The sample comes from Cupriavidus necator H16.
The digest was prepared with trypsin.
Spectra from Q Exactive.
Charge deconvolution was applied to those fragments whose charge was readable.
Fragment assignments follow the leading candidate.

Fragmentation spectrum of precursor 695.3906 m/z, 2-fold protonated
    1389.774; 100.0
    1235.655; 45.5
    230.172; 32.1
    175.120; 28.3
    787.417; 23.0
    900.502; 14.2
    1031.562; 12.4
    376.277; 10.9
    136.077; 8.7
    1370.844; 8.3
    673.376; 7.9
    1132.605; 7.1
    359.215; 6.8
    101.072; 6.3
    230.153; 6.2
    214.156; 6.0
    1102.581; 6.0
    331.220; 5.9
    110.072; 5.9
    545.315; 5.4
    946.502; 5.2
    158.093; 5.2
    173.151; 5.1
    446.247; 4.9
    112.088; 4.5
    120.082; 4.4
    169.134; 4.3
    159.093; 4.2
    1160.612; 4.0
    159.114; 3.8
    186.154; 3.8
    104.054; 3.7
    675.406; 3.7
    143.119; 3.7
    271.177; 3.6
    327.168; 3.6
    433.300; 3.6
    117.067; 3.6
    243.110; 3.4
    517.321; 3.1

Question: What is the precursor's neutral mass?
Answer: 1388.767 Da, calculated as (m/z − 1.00728) × 2.

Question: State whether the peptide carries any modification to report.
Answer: Yes, it carries a TMT 6/10/11-plex tag on the N-terminus.

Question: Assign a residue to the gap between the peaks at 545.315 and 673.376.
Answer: Here the gap is 128.061, a match for glutamine (Q) with its residue mass of 128.059.

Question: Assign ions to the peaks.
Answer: 101.072 [imm(Q)] | 104.054 [imm(M)] | 112.088 [imm(R-NH3)] | 158.093 [y1-NH3] | 175.120 [y1] | 230.172 [intact tag] | 271.177 [y2-NH3] | 331.220 [a1] | 359.215 [b1] | 446.247 [b2] | 517.321 [a3] | 545.315 [b3] | 673.376 [b4] | 787.417 [b5] | 900.502 [b6] | 1031.562 [y9] | 1102.581 [b8] | 1389.774 [p]

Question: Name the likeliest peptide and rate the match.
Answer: (+229.16)-ESVQNLMAIR, 99%

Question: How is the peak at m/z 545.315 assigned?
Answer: mz=545.315; ion=b3; description=the first 3 residues (ESV), charge 1+